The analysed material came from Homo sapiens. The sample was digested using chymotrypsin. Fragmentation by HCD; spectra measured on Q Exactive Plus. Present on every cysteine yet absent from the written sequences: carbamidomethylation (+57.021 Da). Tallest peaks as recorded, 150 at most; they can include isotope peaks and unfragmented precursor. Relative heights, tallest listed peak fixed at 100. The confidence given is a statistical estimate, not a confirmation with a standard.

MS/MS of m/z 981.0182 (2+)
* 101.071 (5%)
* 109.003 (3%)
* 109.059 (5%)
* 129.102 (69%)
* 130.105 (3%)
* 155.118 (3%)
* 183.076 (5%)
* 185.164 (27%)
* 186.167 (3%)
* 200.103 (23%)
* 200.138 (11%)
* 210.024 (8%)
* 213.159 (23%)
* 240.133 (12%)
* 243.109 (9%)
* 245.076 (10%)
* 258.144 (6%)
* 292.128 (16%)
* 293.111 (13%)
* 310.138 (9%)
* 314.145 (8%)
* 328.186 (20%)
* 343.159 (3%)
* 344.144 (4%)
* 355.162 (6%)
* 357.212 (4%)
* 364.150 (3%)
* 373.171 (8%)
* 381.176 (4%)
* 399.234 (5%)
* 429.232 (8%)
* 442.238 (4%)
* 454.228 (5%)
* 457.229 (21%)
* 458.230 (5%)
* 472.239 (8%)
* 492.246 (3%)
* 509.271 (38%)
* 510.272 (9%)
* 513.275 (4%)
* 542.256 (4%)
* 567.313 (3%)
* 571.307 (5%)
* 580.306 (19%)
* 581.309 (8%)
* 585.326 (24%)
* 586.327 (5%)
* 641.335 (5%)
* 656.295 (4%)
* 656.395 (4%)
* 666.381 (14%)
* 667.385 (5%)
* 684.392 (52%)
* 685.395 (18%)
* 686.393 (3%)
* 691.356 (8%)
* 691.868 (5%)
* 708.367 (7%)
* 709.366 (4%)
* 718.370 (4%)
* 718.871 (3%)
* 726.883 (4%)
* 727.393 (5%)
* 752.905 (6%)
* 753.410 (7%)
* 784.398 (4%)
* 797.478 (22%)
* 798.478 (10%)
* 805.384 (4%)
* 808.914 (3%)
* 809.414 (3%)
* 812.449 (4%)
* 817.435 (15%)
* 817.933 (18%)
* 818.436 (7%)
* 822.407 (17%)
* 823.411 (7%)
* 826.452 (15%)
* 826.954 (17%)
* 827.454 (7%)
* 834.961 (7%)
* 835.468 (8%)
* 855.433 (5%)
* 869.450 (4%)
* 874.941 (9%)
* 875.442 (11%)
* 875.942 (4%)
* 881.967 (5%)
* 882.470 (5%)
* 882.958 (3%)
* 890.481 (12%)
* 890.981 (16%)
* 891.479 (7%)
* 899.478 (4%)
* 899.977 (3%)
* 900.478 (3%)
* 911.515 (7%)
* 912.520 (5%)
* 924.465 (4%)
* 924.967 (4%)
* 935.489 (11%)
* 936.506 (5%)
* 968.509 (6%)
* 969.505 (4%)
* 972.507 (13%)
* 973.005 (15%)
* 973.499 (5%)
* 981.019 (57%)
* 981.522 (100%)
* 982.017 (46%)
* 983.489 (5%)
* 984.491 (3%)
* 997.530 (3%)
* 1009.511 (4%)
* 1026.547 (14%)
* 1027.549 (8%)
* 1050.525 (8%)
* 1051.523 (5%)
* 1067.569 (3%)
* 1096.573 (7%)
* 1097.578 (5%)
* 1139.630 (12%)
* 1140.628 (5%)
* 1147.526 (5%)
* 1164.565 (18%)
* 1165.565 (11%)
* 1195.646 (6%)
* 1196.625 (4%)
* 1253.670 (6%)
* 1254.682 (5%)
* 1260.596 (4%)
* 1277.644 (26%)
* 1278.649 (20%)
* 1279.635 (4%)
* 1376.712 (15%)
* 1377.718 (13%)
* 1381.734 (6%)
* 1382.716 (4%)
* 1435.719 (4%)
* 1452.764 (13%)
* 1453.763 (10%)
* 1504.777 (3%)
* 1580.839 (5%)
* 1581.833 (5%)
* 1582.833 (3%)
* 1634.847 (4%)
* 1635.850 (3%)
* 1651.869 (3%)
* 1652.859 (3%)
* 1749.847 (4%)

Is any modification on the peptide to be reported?
Modifications to report: none.

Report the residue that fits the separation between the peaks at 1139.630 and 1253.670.
The distance between the peaks is 114.040, which fits the residue mass of asparagine (N), 114.043.

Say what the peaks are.
- y2 +QY, 310.138
- y3 +A, 381.176
- y4 +K, 509.271
- y5 +A, 580.306
- y6 +Q, 708.367
- y7 +N, 822.407
- y8 +I, 935.489
- y9 +D, 1050.525
- y10 +N, 1164.565
- y11 +L, 1277.644
- y12 +V, 1376.712
- y13^2+ +K, 752.905
- y14^2+ +E, 817.435
- y15^2+ +D, 874.941
- y16^2+ +V, 924.465
- b2 +IV, 213.159
- b3 +D, 328.186
- b4 +E, 457.229
- b5 +K, 585.326
- b6 +V, 684.392
- b7 +L, 797.478
- b8 +N, 911.515
- b9 +D, 1026.547
- b10 +I, 1139.630
- b11 +N, 1253.670
- b12 +Q, 1381.734
- b13 +A, 1452.764
- b13^2+, 726.883
- b15^2+ +KA, 826.452
- b16^2+ +Q, 890.481
- y2-H2O, 292.128
- y2-NH3, 293.111
- y3-NH3, 364.150
- y4-NH3, 492.246
- y7-NH3, 805.384
- y10-NH3, 1147.526
- y14-NH3^2+, 808.914
- b5-H2O, 567.313
- b6-H2O, 666.381
- b9-NH3, 1009.511
- b13-NH3^2+, 718.370
- b15-NH3^2+, 817.933
- b16-NH3^2+, 881.967
- a2, 185.164
- a4, 429.232
- a6, 656.395
- prec-NH3^2+, 972.507
- prec^2+, 981.019
- internal QA, 200.103
- internal AK, 200.138
- internal EK-H2O, 240.133
- internal NQ, 243.109
- internal DE, 245.076
- internal EK, 258.144
- internal NQA, 314.145
- internal LND, 343.159
- internal VDE, 344.144
- internal DEK-H2O, 355.162
- internal EKV, 357.212
- internal DEK, 373.171
- internal QAKA, 399.234
- internal NQAK, 442.238
- internal VDEK, 472.239
- Imm-Q, 101.071
- a2 isotope, 186.167
- b4 isotope, 458.230
- y4 isotope, 510.272
- y5 isotope, 581.309
- b5 isotope, 586.327
- b6-H2O isotope, 667.385
- b6 isotope, 685.395
- b6 2nd isotope, 686.393
- y6 isotope, 709.366
- b13-NH3^2+ isotope, 718.871
- y13^2+ isotope, 753.410
- b7 isotope, 798.478
- y14-NH3^2+ isotope, 809.414
- b15-NH3^2+ isotope, 818.436
- y7 isotope, 823.411
- b15^2+ isotope, 826.954
- b15^2+ 2nd isotope, 827.454
- y15^2+ isotope, 875.442
- y15^2+ 2nd isotope, 875.942
- b16-NH3^2+ isotope, 882.470
- b16^2+ isotope, 890.981
- b16^2+ 2nd isotope, 891.479
- b8 isotope, 912.520
- y16^2+ isotope, 924.967
- prec-NH3^2+ isotope, 973.005
- prec-NH3^2+ 2nd isotope, 973.499
- prec^2+ isotope, 981.522
- prec^2+ 2nd isotope, 982.017
- b9 isotope, 1027.549
- y9 isotope, 1051.523
- b10 isotope, 1140.628
- y10 isotope, 1165.565
- b11 isotope, 1254.682
- y11 isotope, 1278.649
- y12 isotope, 1377.718
- b13 isotope, 1453.763

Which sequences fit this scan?
IVDEKVLNDINQAKAQY
Certainty: almost certain, 99%

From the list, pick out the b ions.
b2, b3, b4, b5, b6, b7, b8, b9, b10, b11, b12, b13, b15 and b16.

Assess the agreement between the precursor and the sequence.
Error -2.4 ppm vs. calculated m/z 981.0206.